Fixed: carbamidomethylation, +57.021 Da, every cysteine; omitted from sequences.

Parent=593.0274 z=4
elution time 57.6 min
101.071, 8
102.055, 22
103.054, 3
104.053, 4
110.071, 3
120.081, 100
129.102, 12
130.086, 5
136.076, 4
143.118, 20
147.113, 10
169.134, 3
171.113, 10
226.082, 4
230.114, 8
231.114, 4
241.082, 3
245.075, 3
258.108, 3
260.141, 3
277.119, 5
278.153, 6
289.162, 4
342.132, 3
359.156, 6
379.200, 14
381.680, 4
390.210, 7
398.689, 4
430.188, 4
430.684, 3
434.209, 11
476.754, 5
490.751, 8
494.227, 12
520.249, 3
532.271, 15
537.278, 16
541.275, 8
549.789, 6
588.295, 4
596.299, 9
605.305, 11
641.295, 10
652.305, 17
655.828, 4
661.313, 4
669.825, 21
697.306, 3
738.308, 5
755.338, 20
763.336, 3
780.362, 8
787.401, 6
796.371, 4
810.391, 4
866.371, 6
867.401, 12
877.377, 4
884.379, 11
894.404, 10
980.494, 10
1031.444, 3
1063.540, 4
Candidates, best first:
  AVTSHYHAITQEFENFDTMK	99%
Modifications: none | Molecular formula: C105H153N27O34S | Calculated mass: 2368.0794 Da | Explained intensity: 73% | Backbone bonds with an ion: 14 of 19 | From protein: EF-hand calcium-binding domain-containing protein 6 (EFCAB6, Q5THR3) | Observed mass: 2368.080 Da | Stretches of unproven order: A1-V2, T3-H7
Interpreted peaks:
101.071, 8 <immonium Q>
102.055, 22 <immonium E>
103.054, 3 <n/a>
104.053, 4 <immonium M>
110.071, 3 <immonium H>
120.081, 100 <immonium F>
129.102, 12 <y1-H2O>
130.086, 5 <y1-NH3>
136.076, 4 <immonium Y>
143.118, 20 <a2>
147.113, 10 <y1>
169.134, 3 <n/a>
171.113, 10 <b2>
226.082, 4 <n/a>
230.114, 8 <int TQ>
231.114, 4 <n/a>
241.082, 3 <n/a>
245.075, 3 <n/a>
258.108, 3 <int QE>
260.141, 3 <n/a>
277.119, 5 <int EF>
278.153, 6 <y2>
289.162, 4 <n/a>
342.132, 3 <n/a>
359.156, 6 <int TQE>
379.200, 14 <y3>
381.680, 4 <n/a>
390.210, 7 <n/a>
398.689, 4 <b7(2+)>
430.188, 4 <n/a>
430.684, 3 <n/a>
434.209, 11 <b8(2+)>
476.754, 5 <n/a>
490.751, 8 <b9(2+)>
494.227, 12 <y4>
520.249, 3 <n/a>
532.271, 15 <b10-H2O(2+)>
537.278, 16 <n/a>
541.275, 8 <b10(2+)>
549.789, 6 <n/a>
588.295, 4 <n/a>
596.299, 9 <b11-H2O(2+)>
605.305, 11 <b11(2+)>
641.295, 10 <y5>
652.305, 17 <n/a>
655.828, 4 <n/a>
661.313, 4 <b12-NH3(2+)>
669.825, 21 <b12(2+)>
697.306, 3 <n/a>
738.308, 5 <y6-NH3>
755.338, 20 <y6>
763.336, 3 <n/a>
780.362, 8 <n/a>
787.401, 6 <n/a>
796.371, 4 <b7>
810.391, 4 <n/a>
866.371, 6 <y7-H2O>
867.401, 12 <n/a>
877.377, 4 <n/a>
884.379, 11 <y7>
894.404, 10 <n/a>
980.494, 10 <b9>
1031.444, 3 <y8>
1063.540, 4 <b10-H2O>
Further peaks fit a co-eluting peptide: MKGLIDEVNQDFTNR, 3+, precursor 593.96. Ions: b2 260.141, y2 289.162, y3 390.210, y4 537.278, y5 652.305, y6 780.362, b7 787.401, y7 894.404

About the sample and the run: The sample was taken from Homo sapiens. The protease used was trypsin. Fragmentation | HCD.